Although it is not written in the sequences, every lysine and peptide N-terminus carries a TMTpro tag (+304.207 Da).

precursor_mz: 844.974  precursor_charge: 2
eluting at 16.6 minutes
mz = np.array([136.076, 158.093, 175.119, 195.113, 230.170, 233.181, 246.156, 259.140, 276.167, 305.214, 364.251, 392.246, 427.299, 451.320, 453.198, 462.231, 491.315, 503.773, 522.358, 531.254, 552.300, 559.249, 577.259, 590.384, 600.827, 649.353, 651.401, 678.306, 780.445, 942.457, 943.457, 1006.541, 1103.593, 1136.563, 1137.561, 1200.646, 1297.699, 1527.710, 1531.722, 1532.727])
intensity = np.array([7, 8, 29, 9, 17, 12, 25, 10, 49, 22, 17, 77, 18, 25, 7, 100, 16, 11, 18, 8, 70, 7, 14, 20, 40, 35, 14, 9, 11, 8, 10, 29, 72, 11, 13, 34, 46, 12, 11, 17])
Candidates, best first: {"SPPPPEEEAK": "99%"}
Explained intensity: 54%
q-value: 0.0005
Protein's organism: Mus musculus
Order taken from the database: P5-E7
Peak identities:
451.320,y1
522.358,y2
651.401,y3
1006.541,y6
503.773,y6^2
1103.593,y7
552.300,y7^2
1200.646,y8
600.827,y8^2
1297.699,y9
649.353,y9^2
392.246,b1
364.251,a1
195.113,internal PP
453.198,internal PPEE
305.214,cleaved tag

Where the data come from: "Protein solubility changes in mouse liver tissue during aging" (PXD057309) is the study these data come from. Biological source: Mus musculus. Sample conditions: run type: fraction series; material: liver; fraction: 15. Digestion of the proteins employed trypsin. Mass spectrometer Orbitrap Exploris 480, fragmentation HCD.